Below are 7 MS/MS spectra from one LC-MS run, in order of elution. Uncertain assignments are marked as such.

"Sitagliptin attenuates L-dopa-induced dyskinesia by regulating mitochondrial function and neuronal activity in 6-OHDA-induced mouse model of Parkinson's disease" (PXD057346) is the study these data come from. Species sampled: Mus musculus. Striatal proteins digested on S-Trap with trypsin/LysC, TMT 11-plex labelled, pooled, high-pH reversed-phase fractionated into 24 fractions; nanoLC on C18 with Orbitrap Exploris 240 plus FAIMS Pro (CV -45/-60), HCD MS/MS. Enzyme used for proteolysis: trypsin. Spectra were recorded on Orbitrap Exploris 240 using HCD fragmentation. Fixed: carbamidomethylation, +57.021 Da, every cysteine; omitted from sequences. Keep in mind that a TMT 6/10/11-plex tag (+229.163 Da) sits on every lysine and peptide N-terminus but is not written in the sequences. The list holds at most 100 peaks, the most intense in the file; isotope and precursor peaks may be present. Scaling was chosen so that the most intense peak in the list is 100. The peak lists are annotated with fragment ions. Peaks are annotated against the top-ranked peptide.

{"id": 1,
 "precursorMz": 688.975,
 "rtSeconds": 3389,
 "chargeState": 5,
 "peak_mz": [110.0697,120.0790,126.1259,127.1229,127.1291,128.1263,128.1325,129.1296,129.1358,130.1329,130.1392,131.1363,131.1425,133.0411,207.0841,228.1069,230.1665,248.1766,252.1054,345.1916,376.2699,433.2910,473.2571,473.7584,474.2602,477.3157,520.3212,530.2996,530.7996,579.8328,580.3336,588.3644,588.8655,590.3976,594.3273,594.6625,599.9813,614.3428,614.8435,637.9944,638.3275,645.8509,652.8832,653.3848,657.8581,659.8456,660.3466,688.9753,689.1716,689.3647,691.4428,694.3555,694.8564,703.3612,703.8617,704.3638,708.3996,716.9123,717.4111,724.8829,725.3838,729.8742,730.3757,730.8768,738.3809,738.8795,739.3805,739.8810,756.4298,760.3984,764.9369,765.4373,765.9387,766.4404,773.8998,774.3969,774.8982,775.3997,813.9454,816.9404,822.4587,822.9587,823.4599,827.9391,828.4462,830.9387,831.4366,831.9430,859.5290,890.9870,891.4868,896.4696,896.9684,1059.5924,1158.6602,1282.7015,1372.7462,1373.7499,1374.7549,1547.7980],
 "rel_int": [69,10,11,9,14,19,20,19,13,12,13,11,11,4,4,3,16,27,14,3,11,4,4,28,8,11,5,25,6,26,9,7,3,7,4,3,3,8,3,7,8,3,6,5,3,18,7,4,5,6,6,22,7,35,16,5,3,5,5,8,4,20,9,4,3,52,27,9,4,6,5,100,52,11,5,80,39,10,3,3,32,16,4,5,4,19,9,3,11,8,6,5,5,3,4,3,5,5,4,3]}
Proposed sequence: unidentified
Neutral mass: 3439.839 Da

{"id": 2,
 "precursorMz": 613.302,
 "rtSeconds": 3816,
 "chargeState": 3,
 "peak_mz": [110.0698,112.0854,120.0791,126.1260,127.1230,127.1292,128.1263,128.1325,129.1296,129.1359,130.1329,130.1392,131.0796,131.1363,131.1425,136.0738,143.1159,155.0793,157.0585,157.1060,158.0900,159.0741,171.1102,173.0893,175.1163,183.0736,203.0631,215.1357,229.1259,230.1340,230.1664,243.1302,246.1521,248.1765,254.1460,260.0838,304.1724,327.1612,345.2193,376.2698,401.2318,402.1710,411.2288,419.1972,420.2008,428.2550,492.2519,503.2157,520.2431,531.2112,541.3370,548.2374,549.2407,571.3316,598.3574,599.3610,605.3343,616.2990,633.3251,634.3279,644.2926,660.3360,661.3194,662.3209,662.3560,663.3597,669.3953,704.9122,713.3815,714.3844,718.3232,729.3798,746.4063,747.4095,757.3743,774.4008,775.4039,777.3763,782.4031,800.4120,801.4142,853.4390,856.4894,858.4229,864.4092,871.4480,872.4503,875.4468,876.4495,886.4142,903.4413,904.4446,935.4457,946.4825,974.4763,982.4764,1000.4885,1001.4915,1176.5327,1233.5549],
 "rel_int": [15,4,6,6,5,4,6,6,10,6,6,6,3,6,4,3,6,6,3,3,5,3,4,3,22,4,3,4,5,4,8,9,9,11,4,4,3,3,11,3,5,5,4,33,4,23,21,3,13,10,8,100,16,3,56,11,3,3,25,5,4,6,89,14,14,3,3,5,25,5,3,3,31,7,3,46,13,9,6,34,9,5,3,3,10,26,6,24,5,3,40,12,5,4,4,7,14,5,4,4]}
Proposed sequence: not identified
Neutral mass: 1836.884 Da

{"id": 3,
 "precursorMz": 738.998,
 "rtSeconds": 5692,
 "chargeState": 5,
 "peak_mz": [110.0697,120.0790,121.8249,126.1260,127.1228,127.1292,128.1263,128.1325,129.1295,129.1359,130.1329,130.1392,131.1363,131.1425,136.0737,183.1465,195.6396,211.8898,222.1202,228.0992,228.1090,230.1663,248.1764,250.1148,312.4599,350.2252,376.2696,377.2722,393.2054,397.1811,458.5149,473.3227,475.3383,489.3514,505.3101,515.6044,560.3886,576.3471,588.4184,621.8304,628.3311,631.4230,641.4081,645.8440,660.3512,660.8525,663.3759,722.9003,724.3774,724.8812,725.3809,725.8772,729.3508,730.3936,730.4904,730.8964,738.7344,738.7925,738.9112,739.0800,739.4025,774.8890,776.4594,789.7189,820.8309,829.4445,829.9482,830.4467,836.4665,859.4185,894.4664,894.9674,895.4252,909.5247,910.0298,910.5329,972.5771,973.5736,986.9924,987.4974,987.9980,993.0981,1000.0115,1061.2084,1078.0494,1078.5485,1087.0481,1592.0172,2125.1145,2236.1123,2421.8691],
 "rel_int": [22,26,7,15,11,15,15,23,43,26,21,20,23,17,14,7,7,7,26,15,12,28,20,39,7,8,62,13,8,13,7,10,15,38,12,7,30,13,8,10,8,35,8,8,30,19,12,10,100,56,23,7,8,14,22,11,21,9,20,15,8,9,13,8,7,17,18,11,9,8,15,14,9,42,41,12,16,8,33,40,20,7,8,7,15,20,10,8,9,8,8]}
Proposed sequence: unassigned
Neutral mass: 3689.954 Da

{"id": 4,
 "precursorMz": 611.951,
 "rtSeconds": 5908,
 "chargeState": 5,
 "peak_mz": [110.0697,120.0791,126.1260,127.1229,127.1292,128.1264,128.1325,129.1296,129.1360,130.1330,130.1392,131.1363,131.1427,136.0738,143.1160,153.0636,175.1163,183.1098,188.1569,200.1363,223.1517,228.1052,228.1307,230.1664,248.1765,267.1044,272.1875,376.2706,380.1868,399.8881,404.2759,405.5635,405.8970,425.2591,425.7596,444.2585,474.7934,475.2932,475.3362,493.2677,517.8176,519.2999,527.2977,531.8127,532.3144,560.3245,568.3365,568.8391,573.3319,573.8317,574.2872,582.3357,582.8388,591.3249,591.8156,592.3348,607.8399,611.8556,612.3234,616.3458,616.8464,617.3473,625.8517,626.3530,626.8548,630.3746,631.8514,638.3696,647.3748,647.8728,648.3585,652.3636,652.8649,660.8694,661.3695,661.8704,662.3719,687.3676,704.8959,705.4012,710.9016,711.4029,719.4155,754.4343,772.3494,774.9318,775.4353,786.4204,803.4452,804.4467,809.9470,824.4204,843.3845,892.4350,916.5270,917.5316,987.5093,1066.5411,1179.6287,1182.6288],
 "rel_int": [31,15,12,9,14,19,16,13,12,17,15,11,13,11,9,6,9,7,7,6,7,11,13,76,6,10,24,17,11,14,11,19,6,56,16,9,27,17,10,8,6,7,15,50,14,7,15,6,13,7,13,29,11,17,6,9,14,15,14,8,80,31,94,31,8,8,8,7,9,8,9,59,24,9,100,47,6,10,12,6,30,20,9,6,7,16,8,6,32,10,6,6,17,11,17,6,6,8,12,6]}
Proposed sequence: not identified
Neutral mass: 3054.719 Da

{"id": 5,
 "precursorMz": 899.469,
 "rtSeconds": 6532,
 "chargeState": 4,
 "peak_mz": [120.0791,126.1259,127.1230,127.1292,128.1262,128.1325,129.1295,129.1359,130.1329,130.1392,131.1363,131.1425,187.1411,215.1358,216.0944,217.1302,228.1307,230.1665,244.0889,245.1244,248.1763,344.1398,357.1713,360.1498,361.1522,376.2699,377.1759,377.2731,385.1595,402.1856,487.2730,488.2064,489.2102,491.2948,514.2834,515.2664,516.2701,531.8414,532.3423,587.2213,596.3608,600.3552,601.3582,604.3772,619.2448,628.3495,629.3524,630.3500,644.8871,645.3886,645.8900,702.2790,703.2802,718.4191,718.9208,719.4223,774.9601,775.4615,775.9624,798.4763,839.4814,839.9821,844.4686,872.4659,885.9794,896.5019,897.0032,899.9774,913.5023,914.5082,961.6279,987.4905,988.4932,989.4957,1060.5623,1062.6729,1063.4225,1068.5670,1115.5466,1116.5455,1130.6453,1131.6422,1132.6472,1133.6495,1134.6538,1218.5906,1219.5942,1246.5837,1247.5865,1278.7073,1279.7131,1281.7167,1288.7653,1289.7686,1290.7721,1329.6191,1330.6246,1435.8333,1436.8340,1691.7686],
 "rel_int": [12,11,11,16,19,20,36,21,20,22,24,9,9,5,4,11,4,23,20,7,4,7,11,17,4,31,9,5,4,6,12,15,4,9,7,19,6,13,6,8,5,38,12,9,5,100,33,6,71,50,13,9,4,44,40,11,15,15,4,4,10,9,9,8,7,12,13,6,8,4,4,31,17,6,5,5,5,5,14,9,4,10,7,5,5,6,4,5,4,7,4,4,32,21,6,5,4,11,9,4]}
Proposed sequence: none found
Neutral mass: 3593.847 Da

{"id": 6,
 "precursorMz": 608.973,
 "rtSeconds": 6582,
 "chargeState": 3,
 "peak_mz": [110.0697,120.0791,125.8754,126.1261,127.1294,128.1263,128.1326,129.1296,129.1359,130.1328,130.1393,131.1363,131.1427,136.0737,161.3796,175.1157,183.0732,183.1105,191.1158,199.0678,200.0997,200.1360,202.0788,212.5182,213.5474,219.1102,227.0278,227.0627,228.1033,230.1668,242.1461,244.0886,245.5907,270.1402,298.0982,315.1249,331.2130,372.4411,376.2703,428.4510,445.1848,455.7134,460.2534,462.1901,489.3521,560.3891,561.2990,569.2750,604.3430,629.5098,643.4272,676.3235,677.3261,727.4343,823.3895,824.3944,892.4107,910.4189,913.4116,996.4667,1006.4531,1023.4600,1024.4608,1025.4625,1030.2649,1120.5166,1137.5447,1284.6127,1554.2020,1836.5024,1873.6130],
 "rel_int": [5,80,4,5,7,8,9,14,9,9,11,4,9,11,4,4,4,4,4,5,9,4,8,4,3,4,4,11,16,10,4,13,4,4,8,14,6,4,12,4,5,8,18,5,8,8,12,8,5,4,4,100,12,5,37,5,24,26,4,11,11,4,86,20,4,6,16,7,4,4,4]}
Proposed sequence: unassigned
Neutral mass: 1823.897 Da

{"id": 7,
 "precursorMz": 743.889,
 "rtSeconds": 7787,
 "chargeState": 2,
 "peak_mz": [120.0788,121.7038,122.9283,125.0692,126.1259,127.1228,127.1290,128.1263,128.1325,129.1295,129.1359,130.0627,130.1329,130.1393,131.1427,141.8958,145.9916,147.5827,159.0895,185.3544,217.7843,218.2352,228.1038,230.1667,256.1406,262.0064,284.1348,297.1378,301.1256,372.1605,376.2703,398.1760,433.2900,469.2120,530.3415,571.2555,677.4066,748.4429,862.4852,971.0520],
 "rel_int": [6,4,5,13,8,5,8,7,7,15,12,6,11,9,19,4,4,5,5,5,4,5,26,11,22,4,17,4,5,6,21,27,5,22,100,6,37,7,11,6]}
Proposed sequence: none found
Neutral mass: 1485.763 Da